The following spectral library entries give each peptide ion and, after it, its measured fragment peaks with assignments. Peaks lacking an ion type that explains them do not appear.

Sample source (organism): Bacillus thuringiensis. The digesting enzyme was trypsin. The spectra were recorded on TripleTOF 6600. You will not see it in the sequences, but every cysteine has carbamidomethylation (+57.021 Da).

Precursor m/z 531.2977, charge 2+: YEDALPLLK
129.10 | 0.05 <y1-H2O>
130.08 | 0.05 <y1-NH3>
136.08 | 0.79 <Imm-Y>
147.11 | 0.05 <y1>
183.15 | 0.04 <internal LP-CO>
211.14 | 0.06 <internal LP>
260.20 | 0.07 <y2>
265.12 | 0.58 <a2>
293.11 | 0.35 <b2>
300.15 | 0.04 <internal DAL>
316.12 | 0.04 <internal EDA>
324.23 | 0.07 <internal LPL>
408.14 | 0.10 <b3>
470.33 | 0.40 <y4>
479.17 | 0.06 <b4>
564.27 | 0.03 <a5>
583.42 | 0.14 <y5>
592.27 | 0.03 <b5>
654.46 | 0.18 <y6>
769.48 | 1.00 <y7>
802.41 | 0.03 <b7>
880.50 | 0.07 <y8-H2O>
898.53 | 0.33 <y8>
Match confidence: confident, 99%

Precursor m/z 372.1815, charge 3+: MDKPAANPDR
104.05 | 0.34 <Imm-M>
175.12 | 0.18 <y1>
219.08 | 0.03 <a2>
244.13 | 0.08 <internal DK>
247.07 | 0.04 <b2>
290.14 | 0.10 <y2>
341.18 | 0.04 <internal DKP>
357.17 | 0.05 <b3-H2O>
366.50 | 0.05 <parent-NH3+++>
370.17 | 0.08 <y3-NH3>
387.20 | 1.00 <y3>
483.74 | 0.04 <y9-NH3++>
484.22 | 0.04 <y4-NH3>
501.24 | 0.19 <y4>
543.25 | 0.05 <b5>
572.27 | 0.10 <y5>
614.30 | 0.23 <b6>
643.32 | 0.08 <y6>
723.33 | 0.03 <y7-NH3>
728.34 | 0.03 <b7>
740.37 | 0.57 <y7>
868.47 | 0.11 <y8>
983.48 | 0.27 <y9>
Match confidence: confident, 99%

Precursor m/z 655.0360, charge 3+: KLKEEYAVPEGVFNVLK
120.08 | 0.13 <Imm-F>
129.10 | 0.12 <y1-H2O>
136.08 | 0.22 <Imm-Y>
147.11 | 0.08 <y1>
199.11 | 0.09 <internal PE-CO>
227.10 | 0.14 <internal PE>
242.19 | 0.05 <b2>
260.20 | 0.06 <y2>
262.12 | 0.06 <internal FN>
284.13 | 0.12 <internal PEG>
383.19 | 0.05 <internal VPEG>
473.31 | 0.07 <y4>
481.27 | 0.07 <b8++>
493.20 | 0.04 <internal EEYA>
530.26 | 0.04 <internal PEGVF>
620.38 | 0.16 <y5>
628.36 | 0.08 <b5>
644.31 | 0.08 <internal PEGVFN>
719.44 | 0.05 <y6>
776.47 | 0.34 <y7>
791.43 | 0.13 <b6>
834.48 | 0.12 <a7>
862.47 | 0.68 <b7>
905.51 | 0.28 <y8>
961.54 | 0.56 <b8>
1002.56 | 1.00 <y9>
1101.63 | 0.06 <y10>
Match confidence: confident, 99%

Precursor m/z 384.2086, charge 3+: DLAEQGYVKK
101.07 | 0.07 <Imm-Q>
102.05 | 0.09 <Imm-E>
129.10 | 0.15 <y1-H2O>
136.08 | 0.18 <Imm-Y>
147.11 | 0.13 <y1>
201.12 | 1.00 <a2>
229.12 | 0.15 <b2>
275.21 | 0.09 <y2>
300.16 | 0.05 <b3>
361.72 | 0.04 <y6++>
374.27 | 0.08 <y3>
537.34 | 0.06 <y4>
594.36 | 0.34 <y5>
705.40 | 0.25 <y6-NH3>
722.42 | 0.41 <y6>
833.45 | 0.03 <y7-H2O>
851.46 | 0.05 <y7>
905.47 | 0.04 <y8-NH3>
922.50 | 0.69 <y8>
Match confidence: confident, 99%

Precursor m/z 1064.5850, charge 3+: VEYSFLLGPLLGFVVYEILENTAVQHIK
120.08 | 0.20 <Imm-F>
136.08 | 0.35 <Imm-Y>
201.12 | 0.25 <a2>
229.12 | 0.78 <b2>
235.11 | 0.15 <internal SF>
268.16 | 0.20 <internal LGP>
293.11 | 0.15 <internal EY>
381.25 | 0.21 <internal LLGP>
392.18 | 0.30 <b3>
397.26 | 0.30 <y3>
461.20 | 0.25 <b4-H2O>
461.28 | 0.16 <internal SFLL>
511.26 | 0.20 <internal YSFL>
525.32 | 0.43 <y4>
528.32 | 0.19 <internal PLLGF>
608.28 | 0.18 <b5-H2O>
624.37 | 0.41 <y5>
626.28 | 0.28 <b5>
627.38 | 0.25 <internal PLLGFV>
695.42 | 0.25 <y6>
721.35 | 0.17 <b6-H2O>
739.37 | 0.67 <b6>
796.47 | 0.33 <y7>
824.46 | 0.12 <a7>
852.44 | 0.21 <b7>
909.48 | 0.16 <b8>
910.51 | 0.69 <y8>
1006.53 | 0.18 <b9>
1039.55 | 0.88 <y9>
1152.64 | 1.00 <y10>
1265.72 | 0.69 <y11>
1376.74 | 0.14 <y12-H2O>
1394.77 | 0.77 <y12>
2283.28 | 1.00 <y20>
2340.30 | 0.69 <y21>
2453.40 | 0.36 <y22>
2566.48 | 0.17 <y23>
Match confidence: confident, 99%